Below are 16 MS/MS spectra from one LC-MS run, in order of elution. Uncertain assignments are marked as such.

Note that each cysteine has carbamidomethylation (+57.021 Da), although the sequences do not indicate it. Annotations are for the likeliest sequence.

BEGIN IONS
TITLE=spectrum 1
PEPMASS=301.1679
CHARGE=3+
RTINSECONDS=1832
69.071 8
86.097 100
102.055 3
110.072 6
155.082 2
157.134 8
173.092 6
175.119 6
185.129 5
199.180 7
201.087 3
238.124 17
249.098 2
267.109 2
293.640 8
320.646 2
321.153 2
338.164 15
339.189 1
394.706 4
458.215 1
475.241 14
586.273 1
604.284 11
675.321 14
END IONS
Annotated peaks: 175.119: y1 +R, 475.241: y3 +HY, 238.124: y3(2+), 604.284: y4 +E, 675.321: y5 +A, 338.164: y5(2+), 394.706: y6(2+) +I, 321.153: y2-17, 458.215: y3-17, 586.273: y4-18, 293.640: y4-18(2+), 199.180: a2, 157.134: int IA-28, 173.092: int AE-28, 185.129: int IA, 201.087: int AE, 249.098: int EH-18, 267.109: int EH, 86.097: immonium L/I, 102.055: immonium E, 110.072: immonium H
Proposed peptide: IIAEHYR
P(correct): 99%

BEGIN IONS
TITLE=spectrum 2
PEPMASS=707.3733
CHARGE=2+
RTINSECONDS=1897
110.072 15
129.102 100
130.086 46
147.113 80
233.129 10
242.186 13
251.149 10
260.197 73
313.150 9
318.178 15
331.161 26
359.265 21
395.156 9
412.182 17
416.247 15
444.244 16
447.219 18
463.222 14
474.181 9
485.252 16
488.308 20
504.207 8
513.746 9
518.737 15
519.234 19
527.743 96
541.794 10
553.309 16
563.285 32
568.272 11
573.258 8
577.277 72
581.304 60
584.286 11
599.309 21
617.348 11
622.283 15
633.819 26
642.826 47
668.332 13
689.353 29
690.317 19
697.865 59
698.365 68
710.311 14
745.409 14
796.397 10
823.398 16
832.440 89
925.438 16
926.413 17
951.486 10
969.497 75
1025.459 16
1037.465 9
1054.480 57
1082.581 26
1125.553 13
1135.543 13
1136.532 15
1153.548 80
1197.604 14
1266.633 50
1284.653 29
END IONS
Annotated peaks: 147.113: y1 +K, 260.197: y2 +L, 359.265: y3 +V, 488.308: y4 +E, 617.348: y5 +E, 745.409: y6 +Q, 832.440: y7 +S, 969.497: y8 +H, 485.252: y8(2+), 1082.581: y9 +L, 541.794: y9(2+), 1197.604: y10 +D, 599.309: y10(2+), 1284.653: y11 +S, 642.826: y11(2+), 331.161: b3 +KSD, 444.244: b4 +L, 581.304: b5 +H, 668.332: b6 +S, 796.397: b7 +Q, 925.438: b8 +E, 463.222: b8(2+), 1054.480: b9 +E, 527.743: b9(2+), 1153.548: b10 +V, 577.277: b10(2+), 1266.633: b11 +L, 633.819: b11(2+), 129.102: y1-18, 130.086: y1-17, 242.186: y2-18, 951.486: y8-18, 313.150: b3-18, 518.737: b9-18(2+), 519.234: b9-17(2+), 1135.543: b10-18, 568.272: b10-18(2+), 416.247: a4, 553.309: a5, 1125.553: a10, 697.865: precursor-18(2+), 698.365: precursor-17(2+), 251.149: int LH, 474.181: int SQEE, 110.072: immonium H
Proposed peptide: KSDLHSQEEVLK with an M+1 precursor
P(correct): 99%

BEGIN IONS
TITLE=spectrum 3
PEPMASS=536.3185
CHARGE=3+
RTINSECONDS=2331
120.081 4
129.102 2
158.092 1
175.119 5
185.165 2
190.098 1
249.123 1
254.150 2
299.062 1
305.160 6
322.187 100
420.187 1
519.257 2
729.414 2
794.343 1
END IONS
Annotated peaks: 729.414: y6, 129.102: y1-18, 185.165: a2
Proposed peptide: IVE(me)KPVPTPVKEEK
P(correct): 35%

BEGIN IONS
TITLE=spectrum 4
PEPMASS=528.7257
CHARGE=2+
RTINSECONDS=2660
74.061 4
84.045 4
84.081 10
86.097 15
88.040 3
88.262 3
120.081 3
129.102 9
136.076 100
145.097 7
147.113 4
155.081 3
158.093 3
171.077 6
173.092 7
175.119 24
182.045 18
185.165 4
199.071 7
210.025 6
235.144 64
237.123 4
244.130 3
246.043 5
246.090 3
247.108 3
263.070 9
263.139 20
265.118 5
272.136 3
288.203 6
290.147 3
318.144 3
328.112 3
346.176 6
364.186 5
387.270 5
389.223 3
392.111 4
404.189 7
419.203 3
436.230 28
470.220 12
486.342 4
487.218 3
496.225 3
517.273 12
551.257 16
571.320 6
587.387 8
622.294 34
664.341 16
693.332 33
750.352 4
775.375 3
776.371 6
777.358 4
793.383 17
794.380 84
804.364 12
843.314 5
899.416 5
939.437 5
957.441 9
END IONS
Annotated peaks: 175.119: y1 +R, 290.147: y2 +D, 404.189: y3 +N, 517.273: y4 +L, 664.341: y5 +F, 793.383: y6 +E, 263.070: b2 +DM(ox), 392.111: b3 +E, 158.093: y1-17, 272.136: y2-18, 775.375: y6-18, 199.071: b2-64, 328.112: b3-64, 88.040: a1, 496.225: precursor-64(2+), 84.045: immonium E-18, 86.097: immonium L/I, 120.081: immonium F, 776.371: y6-18+i, 794.380: y6+i
Proposed peptide: DM(ox)EFLNDR with an M+1 precursor
P(correct): 99%

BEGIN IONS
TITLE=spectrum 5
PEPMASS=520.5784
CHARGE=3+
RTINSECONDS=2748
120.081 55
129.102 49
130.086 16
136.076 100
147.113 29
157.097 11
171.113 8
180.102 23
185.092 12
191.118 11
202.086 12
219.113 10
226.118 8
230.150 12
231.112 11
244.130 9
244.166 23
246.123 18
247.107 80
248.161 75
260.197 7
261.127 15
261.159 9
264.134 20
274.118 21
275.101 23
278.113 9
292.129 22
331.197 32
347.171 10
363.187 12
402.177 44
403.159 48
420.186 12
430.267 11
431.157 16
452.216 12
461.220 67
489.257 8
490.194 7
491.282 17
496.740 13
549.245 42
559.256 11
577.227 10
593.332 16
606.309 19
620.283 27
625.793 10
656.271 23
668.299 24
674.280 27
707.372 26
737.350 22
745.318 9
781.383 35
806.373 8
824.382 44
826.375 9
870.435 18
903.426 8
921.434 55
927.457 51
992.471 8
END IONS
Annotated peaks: 147.113: y1 +K, 248.161: y2 +T, 363.187: y3 +D, 491.282: y4 +K, 606.309: y5 +D, 737.350: y6 +M, 824.382: y7 +S, 921.434: y8 +P, 461.220: y8(2+), 992.471: y9 +A, 496.740: y9(2+), 292.129: b2 +QY, 420.186: b3 +Q, 129.102: y1-18, 130.086: y1-17, 230.150: y2-18, 806.373: y7-18, 903.426: y8-18, 452.216: y8-18(2+), 625.793: y11-17(2+), 274.118: b2-18, 275.101: b2-17, 402.177: b3-18, 403.159: b3-17, 549.245: b4-18, 620.283: b5-18, 264.134: a2, 157.097: int PS-28, 185.092: int PS, 191.118: int FA-28, 219.113: int FA, 244.130: int DK, 347.171: int QFA, 431.157: int PSMD, 490.194: int MDKD, 559.256: int PSMDK, 674.280: int PSMDKD, 120.081: immonium F, 136.076: immonium Y
Proposed peptide: QYQFAPSMDKDTK with an M+1 precursor
P(correct): 99%

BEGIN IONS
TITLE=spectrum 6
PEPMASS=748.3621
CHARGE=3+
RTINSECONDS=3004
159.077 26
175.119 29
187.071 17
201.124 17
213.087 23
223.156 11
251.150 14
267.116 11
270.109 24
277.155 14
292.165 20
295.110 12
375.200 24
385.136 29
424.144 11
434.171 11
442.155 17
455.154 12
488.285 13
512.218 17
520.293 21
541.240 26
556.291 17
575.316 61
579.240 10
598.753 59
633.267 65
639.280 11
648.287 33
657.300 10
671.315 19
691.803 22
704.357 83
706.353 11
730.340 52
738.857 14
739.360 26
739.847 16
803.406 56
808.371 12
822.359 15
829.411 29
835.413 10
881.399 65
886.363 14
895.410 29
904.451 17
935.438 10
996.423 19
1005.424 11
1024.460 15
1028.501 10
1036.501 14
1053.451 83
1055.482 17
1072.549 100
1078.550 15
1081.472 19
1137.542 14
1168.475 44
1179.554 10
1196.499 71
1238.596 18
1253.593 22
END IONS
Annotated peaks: 706.353: y6, 803.406: y7 +P, 904.451: y8 +T, 1072.549: y10 +PA, 829.411: y14(2+), 1028.501: y18(2+), 187.071: b2 +DA, 738.857: y13-18(2+), 739.360: y13-17(2+), 455.154: b5-17, 159.077: a2
Proposed peptide: DAGNNIYMYKPATPGMENKK with an M+1 precursor
P(correct): 90%

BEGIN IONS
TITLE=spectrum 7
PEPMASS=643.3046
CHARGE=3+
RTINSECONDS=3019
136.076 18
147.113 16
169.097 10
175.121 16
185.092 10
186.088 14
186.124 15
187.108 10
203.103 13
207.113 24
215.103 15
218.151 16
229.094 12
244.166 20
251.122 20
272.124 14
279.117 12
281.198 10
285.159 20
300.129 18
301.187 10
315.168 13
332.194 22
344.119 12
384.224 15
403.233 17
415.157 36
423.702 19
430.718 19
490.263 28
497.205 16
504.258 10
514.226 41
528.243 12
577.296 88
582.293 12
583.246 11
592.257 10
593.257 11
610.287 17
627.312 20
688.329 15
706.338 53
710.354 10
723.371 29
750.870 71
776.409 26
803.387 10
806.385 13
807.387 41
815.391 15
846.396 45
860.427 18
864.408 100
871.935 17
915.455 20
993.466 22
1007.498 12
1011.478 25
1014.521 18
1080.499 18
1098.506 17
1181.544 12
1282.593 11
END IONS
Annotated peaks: 147.113: y1 +K, 218.151: y2 +A, 332.194: y3 +N, 403.233: y4 +A, 490.263: y5 +S, 577.296: y6 +S, 706.338: y7 +E, 807.387: y8 +T, 864.408: y9 +G, 1011.478: y10 +F, 1098.506: y11 +S, 215.103: b2 +VD, 514.226: b5 +NNA, 627.312: b6 +I, 315.168: y3-17, 688.329: y7-18, 846.396: y9-18, 423.702: y9-18(2+), 993.466: y10-18, 1080.499: y11-18, 1181.544: y12-18, 1282.593: y13-18, 497.205: b5-17, 610.287: b6-17, 710.354: b7-18, 187.108: a2, 185.092: int TT-18, 186.088: int NA, 203.103: int TT, 229.094: int NN, 300.129: int NNA, 344.119: int DNN, 415.157: int DNNA
Proposed peptide: VDNNAITTSFGTESSANAK with an M+1 precursor
P(correct): 99%

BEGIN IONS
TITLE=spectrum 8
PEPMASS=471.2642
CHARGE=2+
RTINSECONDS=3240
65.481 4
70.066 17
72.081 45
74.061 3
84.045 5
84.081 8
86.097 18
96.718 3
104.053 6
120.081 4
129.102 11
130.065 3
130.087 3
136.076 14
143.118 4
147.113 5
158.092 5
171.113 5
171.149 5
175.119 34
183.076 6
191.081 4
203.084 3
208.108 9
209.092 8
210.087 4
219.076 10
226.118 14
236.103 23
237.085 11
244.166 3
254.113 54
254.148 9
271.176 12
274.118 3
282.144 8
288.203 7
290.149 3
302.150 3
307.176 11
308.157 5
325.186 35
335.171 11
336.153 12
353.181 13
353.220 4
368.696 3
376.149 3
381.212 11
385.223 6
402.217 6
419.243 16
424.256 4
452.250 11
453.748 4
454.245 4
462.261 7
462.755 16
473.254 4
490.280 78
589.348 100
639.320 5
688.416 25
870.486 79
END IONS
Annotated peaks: 175.119: y1 +R, 288.203: y2 +L, 419.243: y3 +M, 490.280: y4 +A, 589.348: y5 +V, 688.416: y6 +V, 870.486: y8 +Q(-nh3)A, 183.076: b2 +AQ(-nh3), 254.113: b3 +A, 353.181: b4 +V, 452.250: b5 +V, 158.092: y1-17, 271.176: y2-17, 402.217: y3-17, 473.254: y4-17, 236.103: b3-18, 237.085: b3-17, 335.171: b4-18, 336.153: b4-17, 226.118: a3, 325.186: a4, 424.256: a5, 462.261: precursor-18(2+), 462.755: precursor-17(2+), 143.118: int AV-28, 171.113: int AV, 203.084: int AM, 282.144: int Q(-nh3)AV, 302.150: int VAM, 381.212: int Q(-nh3)AVV, 72.081: immonium V, 86.097: immonium L/I, 104.053: immonium M
Proposed peptide: AQ(-nh3)AVVAMLR
P(correct): 70%

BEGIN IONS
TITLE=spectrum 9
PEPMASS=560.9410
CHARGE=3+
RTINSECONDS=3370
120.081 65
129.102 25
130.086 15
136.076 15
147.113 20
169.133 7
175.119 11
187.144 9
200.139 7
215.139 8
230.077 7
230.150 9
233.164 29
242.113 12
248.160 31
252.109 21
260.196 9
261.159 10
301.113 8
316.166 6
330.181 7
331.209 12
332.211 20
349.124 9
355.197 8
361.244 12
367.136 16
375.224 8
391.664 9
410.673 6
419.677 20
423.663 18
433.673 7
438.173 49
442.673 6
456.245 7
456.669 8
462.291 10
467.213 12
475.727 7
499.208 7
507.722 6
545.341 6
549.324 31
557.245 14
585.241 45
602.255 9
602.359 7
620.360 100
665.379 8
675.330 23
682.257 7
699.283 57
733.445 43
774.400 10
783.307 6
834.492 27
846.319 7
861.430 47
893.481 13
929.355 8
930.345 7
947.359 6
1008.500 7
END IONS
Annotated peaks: 147.113: y1 +K, 248.160: y2 +T, 361.244: y3 +L, 462.291: y4 +T, 549.324: y5 +S, 620.360: y6 +A, 733.445: y7 +L, 834.492: y8 +T, 252.109: b2 +HN, 367.136: b3 +D, 438.173: b4 +A, 585.241: b5 +F, 699.283: b6 +N, 846.319: b7 +M(ox), 423.663: b7(2+), 947.359: b8 +T, 129.102: y1-18, 130.086: y1-17, 230.150: y2-18, 349.124: b3-18, 682.257: b6-17, 929.355: b8-18, 930.345: b8-17, 557.245: b10-18(2+), 187.144: int TL-28, 215.139: int TL, 230.077: int ND, 301.113: int NDA, 120.081: immonium F
Proposed peptide: HNDAFNM(ox)TLASTLTK with an M+1 precursor
P(correct): 99%

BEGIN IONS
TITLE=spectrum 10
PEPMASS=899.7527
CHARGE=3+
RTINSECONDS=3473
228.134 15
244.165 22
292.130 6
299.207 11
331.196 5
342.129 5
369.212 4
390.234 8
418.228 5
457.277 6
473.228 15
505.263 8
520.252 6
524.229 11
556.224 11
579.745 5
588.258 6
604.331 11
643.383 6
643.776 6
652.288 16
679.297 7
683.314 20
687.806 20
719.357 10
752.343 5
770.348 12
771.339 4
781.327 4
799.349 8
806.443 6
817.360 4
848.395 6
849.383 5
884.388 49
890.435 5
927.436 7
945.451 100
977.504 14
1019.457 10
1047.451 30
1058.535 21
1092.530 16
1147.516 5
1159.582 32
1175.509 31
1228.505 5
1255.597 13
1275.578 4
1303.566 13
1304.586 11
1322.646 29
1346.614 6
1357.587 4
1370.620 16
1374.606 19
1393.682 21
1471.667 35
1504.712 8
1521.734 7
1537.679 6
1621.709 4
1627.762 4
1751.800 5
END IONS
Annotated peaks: 390.234: y3 +KDK, 505.263: y4 +D, 604.331: y5 +V, 719.357: y6 +D, 848.395: y7 +E, 945.451: y8 +P, 473.228: y8(2+), 1058.535: y9 +L, 1159.582: y10 +T, 1322.646: y11 +Y, 1393.682: y12 +A, 1521.734: y13 +Q, 520.252: b4, 683.314: b5 +Y, 770.348: b6 +S, 884.388: b7 +N, 1047.451: b8 +Y, 524.229: b8(2+), 1175.509: b9 +Q, 588.258: b9(2+), 1303.566: b10 +Q, 652.288: b10(2+), 1374.606: b11 +A, 687.806: b11(2+), 1537.679: b12 +Y, 1751.800: b14 +TL, 1275.578: b21(2+), 927.436: y8-18, 1504.712: y13-17, 579.745: b9-17(2+), 643.776: b10-17(2+), 1357.587: b11-17, 679.297: b11-17(2+), 1019.457: a8, 1147.516: a9, 1346.614: a11, 292.130: int YQ, 342.129: int PED, 556.224: int PEDVD
Proposed peptide: REFSYSNYQQAYTLPEDVDKDK with an M+1 precursor
P(correct): 99%

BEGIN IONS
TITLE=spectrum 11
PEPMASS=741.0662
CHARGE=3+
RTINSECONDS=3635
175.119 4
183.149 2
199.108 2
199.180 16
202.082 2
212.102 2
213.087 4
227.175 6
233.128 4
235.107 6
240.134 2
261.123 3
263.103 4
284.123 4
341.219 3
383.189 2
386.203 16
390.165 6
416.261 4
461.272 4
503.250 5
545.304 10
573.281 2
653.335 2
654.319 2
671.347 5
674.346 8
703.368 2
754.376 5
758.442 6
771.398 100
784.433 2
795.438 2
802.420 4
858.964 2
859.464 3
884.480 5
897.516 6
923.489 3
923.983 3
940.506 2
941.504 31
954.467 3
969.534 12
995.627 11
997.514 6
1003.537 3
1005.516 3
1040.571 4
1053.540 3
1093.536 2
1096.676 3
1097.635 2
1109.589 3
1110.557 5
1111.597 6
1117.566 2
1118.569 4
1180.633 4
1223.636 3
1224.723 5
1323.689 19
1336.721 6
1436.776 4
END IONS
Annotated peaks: 175.119: y1 +R, 416.261: y3 +QL, 545.304: y4 +E, 674.346: y5 +E, 771.398: y6 +P, 386.203: y6(2+), 884.480: y7 +I, 941.504: y8 +G, 1040.571: y9 +V, 1323.689: y12 +PDA, 1436.776: y13 +L, 940.506: y18(2+), 997.514: y19(2+) +N, 227.175: b2 +II, 341.219: b3 +N, 784.433: b8, 897.516: b9 +L, 1109.589: b11 +PD, 1180.633: b12 +A, 1336.721: b14 +VG, 754.376: y6-17, 923.489: y8-18, 199.180: a2, 202.082: int NS, 213.087: int PD, 284.123: int PDA
Proposed peptide: IINSNGGKLPDAVGIPEEQLR with an M+1 precursor
P(correct): 90%

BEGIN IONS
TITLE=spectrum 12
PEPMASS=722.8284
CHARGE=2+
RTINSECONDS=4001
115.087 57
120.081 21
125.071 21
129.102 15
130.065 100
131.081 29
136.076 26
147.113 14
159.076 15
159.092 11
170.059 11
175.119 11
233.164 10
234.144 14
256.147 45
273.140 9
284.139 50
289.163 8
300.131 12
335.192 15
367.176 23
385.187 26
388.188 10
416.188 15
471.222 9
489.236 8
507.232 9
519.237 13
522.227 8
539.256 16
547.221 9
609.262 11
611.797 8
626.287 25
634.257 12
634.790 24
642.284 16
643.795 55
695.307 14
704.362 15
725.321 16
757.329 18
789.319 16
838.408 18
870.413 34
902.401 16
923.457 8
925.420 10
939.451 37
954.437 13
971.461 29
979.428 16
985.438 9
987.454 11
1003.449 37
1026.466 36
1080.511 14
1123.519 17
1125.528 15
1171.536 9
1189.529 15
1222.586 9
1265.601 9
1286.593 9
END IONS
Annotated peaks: 175.119: y1 +R, 289.163: y2 +N, 539.256: y4 +SY, 626.287: y5 +S, 789.319: y6 +M(diox), 902.401: y7 +L, 1003.449: y8 +T, 1189.529: y9 +W, 643.795: y10(2+) +P, 159.076: b2 +SA, 522.227: y4-17, 609.262: y5-17, 985.438: y8-18, 634.790: y10-18(2+), 131.081: a2, 367.176: int PWT-18, 385.187: int PWT, 136.076: immonium Y, 159.092: immonium W
Proposed peptide: SAPWTLM(diox)SSYNR
P(correct): 60%
Other candidates: SAPW(diox)TLMSSYNR (30%)

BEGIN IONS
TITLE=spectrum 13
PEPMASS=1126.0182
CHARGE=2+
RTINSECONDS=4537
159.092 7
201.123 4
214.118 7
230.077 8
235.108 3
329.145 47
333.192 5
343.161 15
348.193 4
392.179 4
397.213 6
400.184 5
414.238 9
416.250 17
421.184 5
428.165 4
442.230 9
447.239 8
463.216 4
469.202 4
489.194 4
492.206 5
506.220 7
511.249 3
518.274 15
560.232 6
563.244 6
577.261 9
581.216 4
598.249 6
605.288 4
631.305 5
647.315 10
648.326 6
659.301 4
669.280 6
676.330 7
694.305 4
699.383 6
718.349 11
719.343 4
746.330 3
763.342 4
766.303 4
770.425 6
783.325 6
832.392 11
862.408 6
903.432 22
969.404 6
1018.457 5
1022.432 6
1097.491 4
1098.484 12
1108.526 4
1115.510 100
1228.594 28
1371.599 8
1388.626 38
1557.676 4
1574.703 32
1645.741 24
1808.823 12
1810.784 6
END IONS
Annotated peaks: 333.192: y2 +WK, 447.239: y3 +N, 518.274: y4 +A, 647.315: y5 +E, 718.349: y6 +A, 832.392: y7 +N, 903.432: y8 +A, 1018.457: y9 +D, 1115.510: y10 +P, 1228.594: y11 +L, 1388.626: y12 +C, 1574.703: y13 +W, 1645.741: y14 +A, 214.118: b2 +VN, 329.145: b3 +D, 442.230: b4 +I, 605.288: b5 +Y, 676.330: b6 +A, 862.408: b7 +W, 1022.432: b8 +C, 1097.491: y10-18, 1098.484: y10-17, 1371.599: y12-17, 1557.676: y13-17, 659.301: b6-17, 230.077: int ND, 235.108: int YA, 343.161: int NDI, 348.193: int IYA, 392.179: int DIY, 421.184: int YAW, 463.216: int DIYA, 469.202: int PDANA, 506.220: int NDIY, 581.216: int YAWC, 598.249: int PDANAE, 159.092: immonium W
Proposed peptide: VNDIYAWCLPDANAEANWK with an M+1 precursor
P(correct): 99%

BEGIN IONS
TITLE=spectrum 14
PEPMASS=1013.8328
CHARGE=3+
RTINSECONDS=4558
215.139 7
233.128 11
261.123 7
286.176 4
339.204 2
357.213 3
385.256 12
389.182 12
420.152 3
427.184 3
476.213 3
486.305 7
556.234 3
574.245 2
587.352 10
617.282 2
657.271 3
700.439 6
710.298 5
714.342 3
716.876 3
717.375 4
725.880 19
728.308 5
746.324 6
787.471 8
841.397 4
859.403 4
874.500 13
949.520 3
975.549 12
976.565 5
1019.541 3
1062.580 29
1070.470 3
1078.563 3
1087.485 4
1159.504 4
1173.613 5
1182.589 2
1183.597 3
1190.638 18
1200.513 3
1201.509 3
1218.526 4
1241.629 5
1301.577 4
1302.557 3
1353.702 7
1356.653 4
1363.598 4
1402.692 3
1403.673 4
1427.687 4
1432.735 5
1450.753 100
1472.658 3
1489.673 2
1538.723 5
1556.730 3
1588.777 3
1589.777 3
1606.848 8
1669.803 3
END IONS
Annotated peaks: 385.256: y3 +PIR, 486.305: y4 +T, 587.352: y5 +T, 700.439: y6 +L, 787.471: y7 +S, 874.500: y8 +S, 975.549: y9 +T, 1062.580: y10 +S, 1190.638: y11 +Q, 1353.702: y12 +Y, 1450.753: y13 +P, 725.880: y13(2+), 1606.848: y15 +GV, 746.324: b7, 859.403: b8 +L, 1087.485: b10 +NN, 1218.526: b11 +M, 1489.673: b14 +TLG, 1173.613: y11-17, 1432.735: y13-18, 716.876: y13-18(2+), 717.375: y13-17(2+), 427.184: b4-18, 657.271: b6-18, 728.308: b7-18, 841.397: b8-18, 1070.470: b10-17, 1200.513: b11-18, 1201.509: b11-17, 1301.577: b12-18, 1302.557: b12-17, 1472.658: b14-17, 215.139: a2, 233.128: int PY-28, 261.123: int PY, 286.176: int TAL, 389.182: int PYQ, 476.213: int PYQS
Proposed peptide: EIDSETALNNMTLGVPYQSTSSLTTPIR with an M+1 precursor
P(correct): 98%

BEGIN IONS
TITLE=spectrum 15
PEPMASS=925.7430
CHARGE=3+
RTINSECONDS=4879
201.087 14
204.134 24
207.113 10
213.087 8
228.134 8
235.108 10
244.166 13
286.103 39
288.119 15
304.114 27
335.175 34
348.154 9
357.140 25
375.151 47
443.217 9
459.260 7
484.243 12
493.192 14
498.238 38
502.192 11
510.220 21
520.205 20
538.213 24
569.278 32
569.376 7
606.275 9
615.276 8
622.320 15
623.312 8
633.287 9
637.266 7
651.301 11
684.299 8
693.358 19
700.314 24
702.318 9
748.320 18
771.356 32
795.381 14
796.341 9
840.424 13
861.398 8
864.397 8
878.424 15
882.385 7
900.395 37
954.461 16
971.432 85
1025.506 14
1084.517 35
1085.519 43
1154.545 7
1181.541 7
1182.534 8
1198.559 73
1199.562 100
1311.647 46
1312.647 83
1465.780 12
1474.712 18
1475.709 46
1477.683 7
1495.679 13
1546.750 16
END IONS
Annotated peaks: 244.166: y2 +PK, 459.260: y4 +TN, 622.320: y5 +Y, 693.358: y6 +A, 840.424: y7 +F, 954.461: y8 +N, 1025.506: y9 +A, 1154.545: y10 +E, 1495.679: y13 +PDE, 348.154: b3 +EFA, 796.341: b6 +FWD, 633.287: y11-18(2+), 1477.683: y13-18
Proposed peptide: EFAFWDPATVDPDEEANFAYTNPK with an M+1 precursor
P(correct): 90%

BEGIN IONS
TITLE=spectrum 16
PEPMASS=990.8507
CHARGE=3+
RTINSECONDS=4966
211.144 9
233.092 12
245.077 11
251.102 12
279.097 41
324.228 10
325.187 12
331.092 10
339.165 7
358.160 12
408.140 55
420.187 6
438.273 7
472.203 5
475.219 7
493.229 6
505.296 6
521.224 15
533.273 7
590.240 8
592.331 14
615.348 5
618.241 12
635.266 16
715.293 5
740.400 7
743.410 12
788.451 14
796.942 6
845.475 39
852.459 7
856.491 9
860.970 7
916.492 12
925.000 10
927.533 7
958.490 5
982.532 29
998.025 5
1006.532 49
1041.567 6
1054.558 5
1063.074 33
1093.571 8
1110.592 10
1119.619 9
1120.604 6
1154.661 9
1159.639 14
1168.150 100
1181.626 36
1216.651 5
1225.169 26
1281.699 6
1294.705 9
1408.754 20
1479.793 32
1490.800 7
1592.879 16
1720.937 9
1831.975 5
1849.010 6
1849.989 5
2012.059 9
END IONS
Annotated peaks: 505.296: y5, 592.331: y6 +S, 788.451: y8 +PV, 845.475: y9 +G, 982.532: y10 +H, 1110.592: y11 +Q, 1181.626: y12 +A, 1294.705: y13 +I, 1408.754: y14 +N, 1479.793: y15 +A, 740.400: y15(2+), 1592.879: y16 +I, 796.942: y16(2+), 1720.937: y17 +Q, 860.970: y17(2+), 925.000: y18(2+) +Q, 2012.059: y19 +Y, 1006.532: y19(2+), 1063.074: y20(2+) +I, 1119.619: y21(2+) +I, 1168.150: y22(2+) +P, 1225.169: y23(2+) +N, 1281.699: y24(2+) +L, 279.097: b2 +YD, 408.140: b3 +E, 521.224: b4 +L, 635.266: b5 +N, 958.490: b8 +PII, 1093.571: y11-17, 852.459: y17-17(2+), 1831.975: y18-17, 916.492: y18-17(2+), 998.025: y19-17(2+), 1054.558: y20-17(2+), 1159.639: y22-17(2+), 1216.651: y23-17(2+), 618.241: b5-17, 715.293: b6-17, 251.102: a2, 493.229: a4, 211.144: int PI, 245.077: int DE, 324.228: int PII, 325.187: int LNP, 358.160: int DEL, 420.187: int YQQ, 438.273: int LNPI, 472.203: int DELN, 533.273: int IYQQ, 615.348: int PIIYQ, 743.410: int PIIYQQ
Proposed peptide: YDELNPIIYQQIANIAQHGPVSSSLAK with an M+1 precursor
P(correct): 99%

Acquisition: Sample species: Segatella baroniae B14. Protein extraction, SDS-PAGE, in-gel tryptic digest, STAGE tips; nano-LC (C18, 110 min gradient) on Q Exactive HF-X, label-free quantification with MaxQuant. Recorded for this sample: strain: B14; material: cells; medium: M2-B. Protein cleavage by trypsin. Tandem mass spectra were obtained by HCD.